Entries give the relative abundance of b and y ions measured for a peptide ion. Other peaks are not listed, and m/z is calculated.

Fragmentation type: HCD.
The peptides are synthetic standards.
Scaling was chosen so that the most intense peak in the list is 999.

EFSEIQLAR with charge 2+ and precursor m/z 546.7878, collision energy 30
175.119 130 y1
246.156 270 y2
277.118 120 b2
300.695 50 y5(2+)
359.240 370 y3
364.150 30 b3
408.732 20 y7(2+)
487.299 879 y4
493.193 20 b4
600.383 749 y5
729.425 290 y6
816.457 999 y7
963.526 30 y8

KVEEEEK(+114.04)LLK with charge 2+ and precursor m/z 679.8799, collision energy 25
147.113 250 y1
228.171 140 b2
260.197 170 y2
357.213 110 b3
373.281 60 y3
486.256 70 b4
550.285 90 b8(2+)
566.298 30 y8(2+)
606.827 140 b9(2+)
615.298 80 b5
615.419 120 y4
615.832 100 y9(2+)
744.341 100 b6
744.461 110 y5
873.504 160 y6
986.479 120 b7
1002.547 330 y7
1099.563 290 b8
1131.589 999 y8
1212.647 360 b9
1230.658 589 y9

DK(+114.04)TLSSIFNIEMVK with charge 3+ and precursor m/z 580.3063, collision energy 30
147.113 140 y1
246.181 70 y2
310.178 20 y5(2+)
358.172 80 b2
367.199 20 y6(2+)
377.222 140 y3
440.733 100 y7(2+)
459.220 80 b3
506.264 290 y4
572.304 100 b4
619.348 340 y5
659.336 100 b5
691.373 20 y12(2+)
733.391 749 y6
746.368 470 b6
747.369 170 b12(2+)
859.452 280 b7
880.460 999 y7
993.544 40 y8
1006.520 30 b8
1080.576 30 y9
1120.563 60 b9
1167.608 30 y10

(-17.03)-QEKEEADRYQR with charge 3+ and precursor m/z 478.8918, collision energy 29
175.119 80 y1
233.624 10 y3(2+)
241.082 50 b2
303.178 20 y2
311.675 260 y4(2+)
369.177 70 b3
404.707 330 y6(2+)
466.241 80 y3
469.228 659 y7(2+)
485.217 50 b8(2+)
498.219 120 b4
533.749 999 y8(2+)
597.797 240 y9(2+)
627.262 60 b5
630.778 30 b10(2+)
662.318 20 y10(2+)
698.299 20 b6
813.326 30 b7

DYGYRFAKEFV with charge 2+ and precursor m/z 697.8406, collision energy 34
118.086 310 y1
265.155 999 y2
279.098 280 b2
328.145 30 b5(2+)
336.119 160 b3
501.246 30 b8(2+)
522.292 90 y4
558.795 60 y9(2+)
565.767 849 b9(2+)
639.301 340 b10(2+)
640.327 250 y10(2+)
655.283 180 b5
802.352 80 b6
873.389 450 b7
896.499 70 y7
1001.484 509 b8
1116.584 140 y9
1130.526 330 b9

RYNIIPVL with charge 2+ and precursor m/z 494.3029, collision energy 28
132.102 120 y1
231.170 30 y2
274.153 20 b4(2+)
328.223 380 y3
330.695 150 b5(2+)
379.221 50 b6(2+)
434.215 60 b3
441.307 10 y4
547.299 400 b4
660.383 999 b5
856.504 180 b7